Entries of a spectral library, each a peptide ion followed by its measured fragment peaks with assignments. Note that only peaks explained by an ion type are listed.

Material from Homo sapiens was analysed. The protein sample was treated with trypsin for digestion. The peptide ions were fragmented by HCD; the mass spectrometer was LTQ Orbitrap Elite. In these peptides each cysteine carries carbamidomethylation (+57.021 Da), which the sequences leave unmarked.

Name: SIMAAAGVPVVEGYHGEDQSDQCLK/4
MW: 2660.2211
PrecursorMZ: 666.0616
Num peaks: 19
129.102 19 y1-H2O
173.128 100 a2
201.123 40 b2
274.121 26 int. MAA
420.226 18 y3
456.225 19 b5-H2O
531.258 18 y4-NH3
548.284 25 y4
584.285 21 b7-H2O
658.778 31 y11(2+)
750.345 16 y6
768.821 24 y13(2+)
833.341 23 y14(2+)
878.398 16 y7
882.875 57 y15(2+)
932.408 20 y16(2+)
980.938 54 y17(2+)
1179.490 47 y10
1316.546 20 y11
Probability: 0.99

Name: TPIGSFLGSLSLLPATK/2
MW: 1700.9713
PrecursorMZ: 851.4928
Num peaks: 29
120.081 13 immonium F
129.102 8 y1-H2O
147.112 6 y1
169.097 9 int. PA
171.112 21 a2
183.149 17 int. PI-CO
199.107 22 b2
211.143 8 int. PI
230.149 7 y2-H2O
248.159 19 y2
268.165 8 int. PIG
270.144 12 int. PAT
294.180 5 b3-H2O
312.191 7 b3
319.197 6 y3
355.198 6 int. PIGS
369.213 9 b4
398.241 8 y4-H2O
416.249 100 y4
438.232 5 b5-H2O
456.243 5 b5
529.334 12 y5
585.306 7 b6-H2O
729.453 7 y7
929.565 6 y9
986.584 25 y10
1099.674 12 y11
1246.731 5 y12
1390.792 14 y14
Probability: 0.99